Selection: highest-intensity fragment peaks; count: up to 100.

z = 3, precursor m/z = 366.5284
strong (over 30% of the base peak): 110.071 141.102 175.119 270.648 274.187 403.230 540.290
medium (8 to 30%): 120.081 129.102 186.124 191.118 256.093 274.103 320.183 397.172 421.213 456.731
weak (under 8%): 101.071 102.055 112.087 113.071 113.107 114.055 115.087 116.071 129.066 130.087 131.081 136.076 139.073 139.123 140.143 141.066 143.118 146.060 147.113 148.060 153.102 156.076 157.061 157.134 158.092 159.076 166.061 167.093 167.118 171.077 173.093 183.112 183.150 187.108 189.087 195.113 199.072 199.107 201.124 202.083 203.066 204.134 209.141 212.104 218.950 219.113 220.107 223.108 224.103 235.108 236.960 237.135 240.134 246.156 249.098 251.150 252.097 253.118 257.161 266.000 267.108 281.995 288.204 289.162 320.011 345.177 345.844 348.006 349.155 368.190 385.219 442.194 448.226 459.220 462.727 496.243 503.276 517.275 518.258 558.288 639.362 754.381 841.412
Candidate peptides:
* (cam)-KASDVHEVR	65%
* K(cam)ASDVHEVR	20%
* another sequence or form	15%
Neutral mass: 1096.563 Da
Annotation (first sequence): 110.071 imm H, 403.230 y3, 270.648 y4²⁺, 540.290 y4, 274.187 y2, 175.119 y1, 320.183 y5²⁺, 186.124 b1, 120.081 b2-H2O²⁺, 274.103 internal ASD, 256.093 internal ASD-H2O, 456.731 y8²⁺, 421.213 y7²⁺, 158.092 y1-NH3, 237.135 internal VH, 639.362 y5, 459.220 b4, 131.081 internal AS-CO, 102.055 imm E, 267.108 internal HE, 159.076 internal AS, 754.381 y6, 385.219 y3-H2O, 141.066 internal AS-H2O, 112.087 imm R-NH3, 209.141 internal VH-CO, 203.066 internal SD, 240.134 b2-NH3, 257.161 b2, 442.194 b4-NH3, 558.288 b5, 249.098 internal HE-H2O, 841.412 y7

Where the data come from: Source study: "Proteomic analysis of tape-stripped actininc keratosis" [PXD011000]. The biological source of the sample is Homo sapiens. Sample details: material: skin stratum corneum (tape strip); clinical group: normal skin. Proteolysis: trypsin. Fragmentation by HCD; spectra measured on Q Exactive.